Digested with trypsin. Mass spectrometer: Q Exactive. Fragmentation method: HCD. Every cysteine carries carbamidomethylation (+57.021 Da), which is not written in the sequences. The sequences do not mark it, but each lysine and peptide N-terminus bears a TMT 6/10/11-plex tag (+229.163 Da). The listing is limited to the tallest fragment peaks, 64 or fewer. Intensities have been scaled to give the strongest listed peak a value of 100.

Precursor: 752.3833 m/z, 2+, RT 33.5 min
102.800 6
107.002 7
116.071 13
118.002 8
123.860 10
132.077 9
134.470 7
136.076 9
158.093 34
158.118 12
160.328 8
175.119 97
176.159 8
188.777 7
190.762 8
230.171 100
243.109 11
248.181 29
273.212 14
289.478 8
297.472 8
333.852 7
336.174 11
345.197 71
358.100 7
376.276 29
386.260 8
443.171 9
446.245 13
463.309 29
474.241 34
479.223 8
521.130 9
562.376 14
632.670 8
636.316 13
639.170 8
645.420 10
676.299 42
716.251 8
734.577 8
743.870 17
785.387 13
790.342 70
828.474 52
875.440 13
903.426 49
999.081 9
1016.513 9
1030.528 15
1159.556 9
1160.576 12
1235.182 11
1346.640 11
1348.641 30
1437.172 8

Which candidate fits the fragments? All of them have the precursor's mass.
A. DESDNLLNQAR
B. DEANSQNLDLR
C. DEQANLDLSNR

Best fit: A

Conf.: 0.99
Annotated peaks:
ion	m/z
y(1)	175.119
y(7)	828.474
y(9)	1030.528
b(1)	345.197
b(2)	474.241
b(4)	676.299
b(5)	790.342
b(6)	903.426
b(7)	1016.513
y(1)-NH3	158.093
a(2)	446.245
precursor-NH3²⁺	743.870
int. NQ	243.109
whole tag	230.171